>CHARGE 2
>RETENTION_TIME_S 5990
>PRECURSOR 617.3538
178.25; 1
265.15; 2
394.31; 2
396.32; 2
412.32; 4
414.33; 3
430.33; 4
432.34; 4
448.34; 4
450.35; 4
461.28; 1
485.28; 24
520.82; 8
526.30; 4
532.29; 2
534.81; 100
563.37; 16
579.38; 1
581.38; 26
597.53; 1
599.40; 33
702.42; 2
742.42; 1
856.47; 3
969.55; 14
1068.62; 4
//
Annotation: 265.15 = y(2) | 485.28 = b(8)^2 | 526.30 = b(9)-NH3^2 | 532.29 = b(4) | 534.81 = b(9)^2 | 702.42 = y(6) | 742.42 = b(6) | 856.47 = b(7) | 969.55 = b(8) | 1068.62 = b(9)
Ranking: {"RLFDPINLVF": "secure, 99%"}
Modified residues: none
Elemental formula: C60H92N14O14
Calculated monoisotopic mass: 1232.6917 Da
Precursor error: +1.1 ppm
Cleavages seen: 5 of 9
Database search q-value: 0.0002
Protein match: Conserved oligomeric Golgi complex subunit 5 (COG5, Q9UP83)
Neutral mass: 1232.693 Da
Stretches of unproven order: R1-D4, P5-I6

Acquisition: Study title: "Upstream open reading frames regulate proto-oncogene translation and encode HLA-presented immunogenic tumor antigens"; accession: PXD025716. Sample origin: Homo sapiens. Sample conditions: material: CD34-enriched hematopoietic progenitor cells from mobilized blood; clinical group: benign (no hematological malignancy); extract: HLA class I peptides (W6/32 immunoaffinity); method: nano-LC-MS/MS, Orbitrap Fusion Lumos, CID, positive. Undigested sample; no protease applied. Note that fragmentation was by CID.